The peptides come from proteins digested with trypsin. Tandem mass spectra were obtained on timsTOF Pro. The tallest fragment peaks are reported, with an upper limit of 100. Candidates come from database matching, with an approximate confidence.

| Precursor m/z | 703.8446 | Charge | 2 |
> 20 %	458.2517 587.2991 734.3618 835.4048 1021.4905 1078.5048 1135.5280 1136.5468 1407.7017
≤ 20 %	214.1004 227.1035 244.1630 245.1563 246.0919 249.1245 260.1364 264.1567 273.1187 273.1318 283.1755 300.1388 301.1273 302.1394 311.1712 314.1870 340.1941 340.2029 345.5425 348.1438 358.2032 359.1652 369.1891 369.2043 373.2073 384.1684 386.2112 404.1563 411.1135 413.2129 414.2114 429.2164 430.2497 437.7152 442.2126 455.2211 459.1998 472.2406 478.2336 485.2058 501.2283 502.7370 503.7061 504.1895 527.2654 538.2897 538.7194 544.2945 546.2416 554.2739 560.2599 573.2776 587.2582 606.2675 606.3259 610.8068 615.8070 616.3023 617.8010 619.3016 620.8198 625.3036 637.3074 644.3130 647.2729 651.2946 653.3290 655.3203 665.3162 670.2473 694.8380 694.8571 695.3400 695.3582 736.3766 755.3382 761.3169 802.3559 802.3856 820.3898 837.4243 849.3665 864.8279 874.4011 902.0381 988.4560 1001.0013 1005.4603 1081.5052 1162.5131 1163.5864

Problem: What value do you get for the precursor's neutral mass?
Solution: The neutral mass is 1405.675 Da, from (m/z − 1.00728) × 2.

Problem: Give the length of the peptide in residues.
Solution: 12 amino acid residues.

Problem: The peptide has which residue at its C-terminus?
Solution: That is arginine (R).

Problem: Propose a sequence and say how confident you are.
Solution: TGIGGWTFEPWR
Match confidence: secure

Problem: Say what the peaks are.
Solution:
m/z 458.2517: y_3
m/z 835.4048: y_6
m/z 587.2991: y_4
m/z 1135.5280: y_9
m/z 734.3618: y_5
m/z 1078.5048: y_8
m/z 1021.4905: y_7
m/z 554.2739: b_6-H2O
m/z 644.3130: y_11-H2O^2
m/z 820.3898: b_8
m/z 695.3400: prec-NH3^2
m/z 502.7370: y_7-NH3^2
m/z 802.3856: b_8-H2O
m/z 414.2114: internal IGGW
m/z 244.1630: a_3
m/z 301.1273: internal GGW
m/z 227.1035: internal EP
m/z 655.3203: b_7-H2O
m/z 249.1245: internal TF
m/z 311.1712: b_4-H2O
m/z 653.3290: y_11^2
m/z 615.8070: y_10-H2O^2
m/z 616.3023: y_10-NH3^2
m/z 694.8380: prec-H2O^2

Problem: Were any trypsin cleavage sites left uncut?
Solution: No.

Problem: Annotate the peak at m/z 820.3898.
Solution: The m/z 820.3898 peak is b_8, meaning the first 8 residues (TGIGGWTF), charge 1+.

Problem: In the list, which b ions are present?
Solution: b8.

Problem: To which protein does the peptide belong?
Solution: DUF72 domain-containing protein (CCNA_03207, A0A0H3CBQ6), residues 32 to 43.